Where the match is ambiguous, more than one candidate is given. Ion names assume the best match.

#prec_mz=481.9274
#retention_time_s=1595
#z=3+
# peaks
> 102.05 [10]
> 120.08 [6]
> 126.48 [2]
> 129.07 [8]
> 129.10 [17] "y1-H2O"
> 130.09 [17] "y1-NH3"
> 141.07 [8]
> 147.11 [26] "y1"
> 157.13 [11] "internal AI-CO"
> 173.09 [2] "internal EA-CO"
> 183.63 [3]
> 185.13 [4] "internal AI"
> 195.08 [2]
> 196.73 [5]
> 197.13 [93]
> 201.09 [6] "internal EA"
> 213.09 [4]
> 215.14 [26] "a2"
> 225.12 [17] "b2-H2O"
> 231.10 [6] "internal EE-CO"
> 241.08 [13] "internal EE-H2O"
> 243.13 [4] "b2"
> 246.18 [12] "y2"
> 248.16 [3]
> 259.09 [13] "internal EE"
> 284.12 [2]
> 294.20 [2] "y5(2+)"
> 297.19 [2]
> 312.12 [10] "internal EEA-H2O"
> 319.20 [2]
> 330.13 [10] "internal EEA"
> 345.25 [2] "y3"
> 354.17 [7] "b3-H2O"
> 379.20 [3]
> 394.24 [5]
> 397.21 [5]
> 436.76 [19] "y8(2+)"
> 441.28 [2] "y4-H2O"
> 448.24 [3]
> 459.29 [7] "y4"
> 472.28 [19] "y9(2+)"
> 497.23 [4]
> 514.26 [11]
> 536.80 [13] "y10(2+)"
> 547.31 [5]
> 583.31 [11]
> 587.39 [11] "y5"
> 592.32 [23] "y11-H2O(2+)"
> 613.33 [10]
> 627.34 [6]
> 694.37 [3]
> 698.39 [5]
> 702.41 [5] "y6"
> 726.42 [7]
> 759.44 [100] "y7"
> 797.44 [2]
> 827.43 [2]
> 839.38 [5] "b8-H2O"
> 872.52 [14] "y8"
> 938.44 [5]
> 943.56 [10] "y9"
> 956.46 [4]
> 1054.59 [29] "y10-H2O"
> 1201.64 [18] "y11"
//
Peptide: ELEEAIGDKNVVK (confidence 0.99)
Elemental formula: C62H106N16O23 | Monoisotopic mass: 1442.7617 Da | Share of listed intensity explained: 66% | Backbone bonds with an ion: 11 of 12 | From protein: Phenylalanine--tRNA ligase alpha subunit (SMACR_09396, A0A8S8ZH54) | Position in protein: 100-112 | Measured neutral mass: 1442.760 Da | Residues the ladder does not order: E1-L2

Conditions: Sample origin: Sordaria macrospora. Sample details: strain: R19027 (wild type); genotype: wild type; genome: PRJNA391581; material: mycelium; time: 7 days; medium: BMM liquid medium; method: trypsin digestion, pH 8. For digestion, trypsin was used.